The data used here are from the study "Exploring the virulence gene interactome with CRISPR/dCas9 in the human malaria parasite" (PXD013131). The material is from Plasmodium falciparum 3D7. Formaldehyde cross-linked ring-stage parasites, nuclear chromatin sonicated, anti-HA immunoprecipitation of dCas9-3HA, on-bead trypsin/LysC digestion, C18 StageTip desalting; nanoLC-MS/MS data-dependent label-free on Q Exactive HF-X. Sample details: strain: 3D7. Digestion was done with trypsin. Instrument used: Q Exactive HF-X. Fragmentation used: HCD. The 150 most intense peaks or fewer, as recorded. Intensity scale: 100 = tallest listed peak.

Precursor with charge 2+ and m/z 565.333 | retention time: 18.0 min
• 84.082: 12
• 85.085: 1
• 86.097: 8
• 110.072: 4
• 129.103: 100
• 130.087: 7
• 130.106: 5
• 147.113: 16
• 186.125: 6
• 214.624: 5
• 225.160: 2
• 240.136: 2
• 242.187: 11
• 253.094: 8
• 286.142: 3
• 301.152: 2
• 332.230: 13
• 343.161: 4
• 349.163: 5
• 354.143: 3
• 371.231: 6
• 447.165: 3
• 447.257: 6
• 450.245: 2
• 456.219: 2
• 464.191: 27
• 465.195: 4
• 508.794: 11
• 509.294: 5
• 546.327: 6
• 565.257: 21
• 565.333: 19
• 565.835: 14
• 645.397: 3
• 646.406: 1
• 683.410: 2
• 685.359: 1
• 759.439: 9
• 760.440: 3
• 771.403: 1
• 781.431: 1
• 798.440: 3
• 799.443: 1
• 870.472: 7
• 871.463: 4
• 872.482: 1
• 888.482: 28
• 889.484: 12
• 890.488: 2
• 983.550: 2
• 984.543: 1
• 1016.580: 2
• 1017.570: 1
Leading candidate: LKENVVDGKK 99%
Modifications: none
Elemental formula: C49H88N14O16
Bonds covered: 8 of 9
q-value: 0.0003
Order not shown by the fragments: G8-K9
Peaks accounted for: y1-H2O at 129.103, y8 at 888.482, parent²⁺ at 565.333, y1 at 147.113, parent²⁺ isotope at 565.835, y3 at 332.230, immonium K-NH3 at 84.082, y8 isotope at 889.484, b2 at 242.187, y9²⁺ at 508.794, y7 at 759.439, immonium L/I at 86.097, y8-H2O at 870.472, y1-NH3 at 130.087, y5 at 546.327, int. GK at 186.125, b3 at 371.231, y4 at 447.257, y9²⁺ isotope at 509.294, y1-H2O isotope at 130.106, y8-NH3 at 871.463, int. ENV at 343.161, b7 at 798.440, y7 isotope at 760.440, y6 at 645.397, b9 at 983.550, b2-NH3 at 225.160, b6 at 683.410, y8 2nd isotope at 890.488, y9 at 1016.580, int. DGK at 301.152, b7 isotope at 799.443, y6 isotope at 646.406, immonium K-NH3 isotope at 85.085